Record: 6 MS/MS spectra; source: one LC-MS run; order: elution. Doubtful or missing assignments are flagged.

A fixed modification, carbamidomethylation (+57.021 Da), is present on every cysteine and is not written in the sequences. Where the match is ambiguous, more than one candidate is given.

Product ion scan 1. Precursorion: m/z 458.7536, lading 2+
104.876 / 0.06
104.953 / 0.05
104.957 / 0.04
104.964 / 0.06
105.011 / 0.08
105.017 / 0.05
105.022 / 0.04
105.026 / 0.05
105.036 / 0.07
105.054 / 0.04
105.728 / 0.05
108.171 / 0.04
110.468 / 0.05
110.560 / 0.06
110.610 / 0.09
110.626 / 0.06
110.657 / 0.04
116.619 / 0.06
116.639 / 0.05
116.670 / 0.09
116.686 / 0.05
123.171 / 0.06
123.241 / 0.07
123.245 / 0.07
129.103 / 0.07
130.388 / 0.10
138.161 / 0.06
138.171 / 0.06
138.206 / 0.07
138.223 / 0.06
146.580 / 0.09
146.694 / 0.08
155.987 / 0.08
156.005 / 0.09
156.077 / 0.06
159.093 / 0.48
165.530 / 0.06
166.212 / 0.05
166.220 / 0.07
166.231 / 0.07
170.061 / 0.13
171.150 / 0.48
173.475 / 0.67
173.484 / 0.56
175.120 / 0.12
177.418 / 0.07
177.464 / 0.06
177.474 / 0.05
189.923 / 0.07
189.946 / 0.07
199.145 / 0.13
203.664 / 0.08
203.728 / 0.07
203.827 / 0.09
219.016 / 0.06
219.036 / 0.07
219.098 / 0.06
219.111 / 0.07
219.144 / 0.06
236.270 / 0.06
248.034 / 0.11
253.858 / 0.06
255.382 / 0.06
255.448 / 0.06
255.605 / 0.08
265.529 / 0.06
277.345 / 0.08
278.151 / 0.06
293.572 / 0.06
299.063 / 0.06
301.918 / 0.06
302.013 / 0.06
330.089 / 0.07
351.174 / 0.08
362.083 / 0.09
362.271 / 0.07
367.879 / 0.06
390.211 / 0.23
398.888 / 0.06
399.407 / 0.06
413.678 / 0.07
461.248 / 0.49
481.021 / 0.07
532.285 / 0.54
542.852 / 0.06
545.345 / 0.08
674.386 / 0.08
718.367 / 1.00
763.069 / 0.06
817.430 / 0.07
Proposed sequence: VVWAAAGSR (high, 99%)
Modifications: none | Chemical formula: C41H65N13O11 | Calculated monoisotopic mass: 915.4926 Da | Explained intensity: 36% | Backbone bonds with an ion: 6 of 8 | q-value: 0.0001 | Protein: 3-octaprenyl-4-hydroxybenzoate carboxy-lyase family protein (DVU_2320, Q729N0) | Position in protein: 452-460 | Species: Nitratidesulfovibrio vulgaris | Observed mass: 915.493 Da
Ions assigned: 175.12: y1 | 390.21: y4 | 461.25: y5 | 532.29: y6 | 718.37: y7 | 817.43: y8 | 199.15: b2 | 351.17: y7-NH3++ | 171.15: a2 | 159.09: imm W

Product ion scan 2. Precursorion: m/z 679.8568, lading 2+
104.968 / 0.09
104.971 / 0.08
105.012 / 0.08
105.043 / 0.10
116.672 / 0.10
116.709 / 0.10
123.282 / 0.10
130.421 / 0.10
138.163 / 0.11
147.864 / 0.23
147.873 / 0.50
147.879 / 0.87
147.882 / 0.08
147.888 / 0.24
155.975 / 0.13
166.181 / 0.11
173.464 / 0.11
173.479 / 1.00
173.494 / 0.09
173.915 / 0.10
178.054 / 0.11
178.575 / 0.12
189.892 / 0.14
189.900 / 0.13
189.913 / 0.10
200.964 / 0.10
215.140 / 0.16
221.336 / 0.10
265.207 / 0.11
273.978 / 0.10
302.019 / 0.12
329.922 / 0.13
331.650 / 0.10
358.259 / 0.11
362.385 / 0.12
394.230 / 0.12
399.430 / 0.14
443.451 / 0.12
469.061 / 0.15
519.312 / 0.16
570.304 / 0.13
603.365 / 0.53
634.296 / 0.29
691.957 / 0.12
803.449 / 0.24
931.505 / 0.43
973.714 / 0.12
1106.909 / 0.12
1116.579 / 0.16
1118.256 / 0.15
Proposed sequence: LEGQQEAPFALR (fairly high, 90%)
Modifications: none | Chemical formula: C60H95N17O19 | Calculated monoisotopic mass: 1357.6990 Da | Explained intensity: 17% | Backbone bonds with an ion: 4 of 11 | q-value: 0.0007 | Protein: Glucose-6-phosphate isomerase (pgi, Q725H4) | Position in protein: 17-28 | Species: Nitratidesulfovibrio vulgaris | Observed mass: 1357.699 Da
Ions assigned: 603.37: y5 | 803.45: y7 | 931.51: y8 | 1116.58: y10 | 215.14: a2

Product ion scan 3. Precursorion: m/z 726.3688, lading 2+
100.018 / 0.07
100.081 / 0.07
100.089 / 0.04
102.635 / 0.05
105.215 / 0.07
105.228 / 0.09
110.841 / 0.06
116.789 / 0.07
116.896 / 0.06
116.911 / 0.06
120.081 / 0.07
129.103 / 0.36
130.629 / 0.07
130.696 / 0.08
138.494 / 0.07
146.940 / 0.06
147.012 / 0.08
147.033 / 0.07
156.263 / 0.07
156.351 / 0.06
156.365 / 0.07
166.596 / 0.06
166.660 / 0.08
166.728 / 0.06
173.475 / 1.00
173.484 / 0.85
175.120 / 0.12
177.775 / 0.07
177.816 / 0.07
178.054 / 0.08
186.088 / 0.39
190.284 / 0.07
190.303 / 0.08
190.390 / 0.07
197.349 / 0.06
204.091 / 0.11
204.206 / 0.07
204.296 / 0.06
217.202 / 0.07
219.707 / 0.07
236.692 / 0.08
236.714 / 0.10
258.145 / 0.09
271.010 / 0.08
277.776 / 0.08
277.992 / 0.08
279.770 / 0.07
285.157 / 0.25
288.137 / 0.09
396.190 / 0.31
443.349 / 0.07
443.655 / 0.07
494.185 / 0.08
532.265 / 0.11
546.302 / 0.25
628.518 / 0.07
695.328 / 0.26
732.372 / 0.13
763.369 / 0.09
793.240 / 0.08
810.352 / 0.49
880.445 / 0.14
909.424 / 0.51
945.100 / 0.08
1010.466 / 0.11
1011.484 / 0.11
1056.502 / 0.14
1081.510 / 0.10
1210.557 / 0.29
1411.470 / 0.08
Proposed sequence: KLEAMFADGTVNR (fairly high, 90%)
Modifications: none | Chemical formula: C62H102N18O20S | Calculated monoisotopic mass: 1450.7238 Da | Explained intensity: 11% | Backbone bonds with an ion: 6 of 12 | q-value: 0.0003 | Protein: Small ribosomal subunit protein uS2 (rpsB, Q72DQ5) | Position in protein: 116-128 | Species: Nitratidesulfovibrio vulgaris | Observed mass: 1450.723 Da
Ions assigned: 175.12: y1 | 546.30: y5 | 732.37: y7 | 1010.47: y9 | 1081.51: y10 | 1210.56: y11 | 120.08: imm F

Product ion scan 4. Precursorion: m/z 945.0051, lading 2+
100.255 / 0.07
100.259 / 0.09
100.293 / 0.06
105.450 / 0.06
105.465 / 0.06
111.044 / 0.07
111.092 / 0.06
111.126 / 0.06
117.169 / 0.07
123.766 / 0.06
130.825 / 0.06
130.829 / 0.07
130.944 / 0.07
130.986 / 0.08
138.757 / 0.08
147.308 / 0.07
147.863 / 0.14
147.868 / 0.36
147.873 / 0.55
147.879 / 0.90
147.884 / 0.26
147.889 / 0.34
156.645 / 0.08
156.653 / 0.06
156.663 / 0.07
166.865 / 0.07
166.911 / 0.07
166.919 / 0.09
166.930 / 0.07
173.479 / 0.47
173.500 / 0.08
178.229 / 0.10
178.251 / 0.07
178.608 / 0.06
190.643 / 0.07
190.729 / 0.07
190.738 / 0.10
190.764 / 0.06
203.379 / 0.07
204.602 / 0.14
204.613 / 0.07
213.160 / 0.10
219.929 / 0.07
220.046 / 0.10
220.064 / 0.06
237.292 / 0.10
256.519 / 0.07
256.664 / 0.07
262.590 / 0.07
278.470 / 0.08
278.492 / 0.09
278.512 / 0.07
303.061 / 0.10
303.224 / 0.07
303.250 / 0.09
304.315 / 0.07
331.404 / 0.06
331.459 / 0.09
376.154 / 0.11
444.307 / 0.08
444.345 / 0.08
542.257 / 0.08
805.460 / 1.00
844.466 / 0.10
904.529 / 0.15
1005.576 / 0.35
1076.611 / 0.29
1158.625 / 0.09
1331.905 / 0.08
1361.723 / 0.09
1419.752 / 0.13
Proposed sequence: VLEEGGDLATVPSIAYVR (fairly high, 90%)
Modifications: none | Chemical formula: C84H137N21O28 | Calculated monoisotopic mass: 1887.9942 Da | Explained intensity: 20% | Backbone bonds with an ion: 5 of 17 | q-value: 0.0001 | Protein: Radical SAM/B12 binding domain protein (DVU_3019, Q726T7) | Position in protein: 138-155 | Species: Nitratidesulfovibrio vulgaris | Observed mass: 1887.996 Da
Ions assigned: 805.46: y7 | 904.53: y8 | 1005.58: y9 | 1076.61: y10 | 213.16: b2

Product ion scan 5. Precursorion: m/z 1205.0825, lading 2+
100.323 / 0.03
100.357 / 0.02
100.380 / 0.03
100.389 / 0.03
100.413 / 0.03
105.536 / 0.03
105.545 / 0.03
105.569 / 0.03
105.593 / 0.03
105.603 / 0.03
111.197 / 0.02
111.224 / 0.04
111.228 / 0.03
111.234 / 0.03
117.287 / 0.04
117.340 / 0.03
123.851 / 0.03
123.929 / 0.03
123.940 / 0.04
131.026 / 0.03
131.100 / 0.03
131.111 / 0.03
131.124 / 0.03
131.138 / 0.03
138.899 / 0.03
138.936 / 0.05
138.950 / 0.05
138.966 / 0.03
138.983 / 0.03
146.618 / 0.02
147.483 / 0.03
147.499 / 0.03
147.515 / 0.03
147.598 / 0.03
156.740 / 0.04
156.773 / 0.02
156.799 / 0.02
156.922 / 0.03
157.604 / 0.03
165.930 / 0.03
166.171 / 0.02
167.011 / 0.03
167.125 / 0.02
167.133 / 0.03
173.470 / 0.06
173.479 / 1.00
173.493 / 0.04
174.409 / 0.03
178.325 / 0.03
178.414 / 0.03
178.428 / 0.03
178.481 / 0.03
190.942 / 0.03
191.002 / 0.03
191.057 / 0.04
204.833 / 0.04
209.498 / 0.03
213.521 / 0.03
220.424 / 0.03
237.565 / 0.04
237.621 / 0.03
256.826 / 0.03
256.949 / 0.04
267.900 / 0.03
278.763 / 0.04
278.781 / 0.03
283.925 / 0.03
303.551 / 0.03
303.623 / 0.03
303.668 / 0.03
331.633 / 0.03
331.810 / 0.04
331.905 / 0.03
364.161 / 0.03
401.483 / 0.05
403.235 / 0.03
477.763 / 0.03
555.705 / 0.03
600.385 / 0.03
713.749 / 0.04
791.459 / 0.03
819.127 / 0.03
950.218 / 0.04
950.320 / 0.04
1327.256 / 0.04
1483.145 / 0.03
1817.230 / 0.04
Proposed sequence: TVSELGSTAEEIFAGYHDVQQK (low, 60%) / another sequence or form (low, 40%)
Observed mass: 2408.150 Da
Ions assigned: 403.24: y3

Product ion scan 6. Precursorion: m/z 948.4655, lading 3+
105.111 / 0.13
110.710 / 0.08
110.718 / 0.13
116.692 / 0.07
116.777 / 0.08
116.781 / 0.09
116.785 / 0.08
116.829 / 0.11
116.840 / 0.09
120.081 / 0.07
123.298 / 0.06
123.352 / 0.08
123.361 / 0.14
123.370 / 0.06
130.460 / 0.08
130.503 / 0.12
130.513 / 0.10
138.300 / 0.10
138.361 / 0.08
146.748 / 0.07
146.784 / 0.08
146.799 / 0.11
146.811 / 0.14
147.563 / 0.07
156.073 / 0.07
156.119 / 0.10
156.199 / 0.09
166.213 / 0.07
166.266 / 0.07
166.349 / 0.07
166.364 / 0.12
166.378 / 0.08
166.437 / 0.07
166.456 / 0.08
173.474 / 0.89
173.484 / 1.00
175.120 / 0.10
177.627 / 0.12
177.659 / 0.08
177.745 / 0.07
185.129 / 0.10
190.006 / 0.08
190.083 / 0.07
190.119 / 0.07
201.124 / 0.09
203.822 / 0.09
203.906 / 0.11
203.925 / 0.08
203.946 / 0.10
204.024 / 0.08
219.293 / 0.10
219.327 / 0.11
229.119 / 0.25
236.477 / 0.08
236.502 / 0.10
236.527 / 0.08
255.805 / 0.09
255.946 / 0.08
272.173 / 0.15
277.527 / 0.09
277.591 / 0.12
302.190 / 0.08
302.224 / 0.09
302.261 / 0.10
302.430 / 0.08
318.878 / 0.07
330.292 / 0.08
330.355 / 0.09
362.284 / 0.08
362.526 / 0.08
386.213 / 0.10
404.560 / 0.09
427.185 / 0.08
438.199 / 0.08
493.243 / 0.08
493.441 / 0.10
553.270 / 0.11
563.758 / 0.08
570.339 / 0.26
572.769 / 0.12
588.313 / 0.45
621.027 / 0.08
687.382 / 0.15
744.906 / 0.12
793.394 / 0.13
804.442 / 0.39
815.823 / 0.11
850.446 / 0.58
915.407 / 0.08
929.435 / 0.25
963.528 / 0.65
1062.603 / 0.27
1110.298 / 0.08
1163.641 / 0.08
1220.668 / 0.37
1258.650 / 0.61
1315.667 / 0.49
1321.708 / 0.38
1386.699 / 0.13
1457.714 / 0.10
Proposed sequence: GEDREVSGVNTLEAAGPDEISFLANPR (fairly high, 90%)
Modifications: none | Chemical formula: C120H191N35O45 | Calculated monoisotopic mass: 2842.3733 Da | Explained intensity: 23% | Backbone bonds with an ion: 10 of 26 | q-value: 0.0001 | Protein: UDP-3-O-acylglucosamine N-acyltransferase (lpxD, Q729I2) | Position in protein: 18-44 | Species: Nitratidesulfovibrio vulgaris | Observed mass: 2842.375 Da
Ions assigned: 175.12: y1 | 272.17: y2 | 386.21: y3 | 570.34: y5 | 804.44: y7 | 1258.65: y11 | 1315.67: y12 | 1386.70: y13 | 850.45: y16++ | 929.44: b9 | 572.77: b11++ | 563.76: b11-H2O++ | 120.08: imm F
Probably co-isolated: VEMSETGTVLYVGDGIAR [z=2] - 229.12: b2 | 588.31: y6 | 687.38: y7 | 963.53: y9 | 1062.60: y10 | 1163.64: y11 | 1220.67: y12

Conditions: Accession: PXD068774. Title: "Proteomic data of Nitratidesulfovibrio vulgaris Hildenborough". Sample origin: Nitratidesulfovibrio vulgaris str. Hildenborough. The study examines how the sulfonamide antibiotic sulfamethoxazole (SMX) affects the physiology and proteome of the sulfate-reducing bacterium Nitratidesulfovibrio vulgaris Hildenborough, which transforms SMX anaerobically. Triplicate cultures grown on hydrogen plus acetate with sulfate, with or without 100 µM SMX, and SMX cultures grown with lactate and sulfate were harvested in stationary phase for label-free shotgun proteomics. Sample details: strain: Hildenborough DSM 644; material: whole cell pellet; treatment: no sulfamethoxazole; dose: 0 µM; medium: hydrogen, acetate, sulfate; time: day 31, late stationary phase; extract: tryptic digest of crude extract. Protease: trypsin. MS2 spectra: HCD, acquired on Orbitrap Fusion.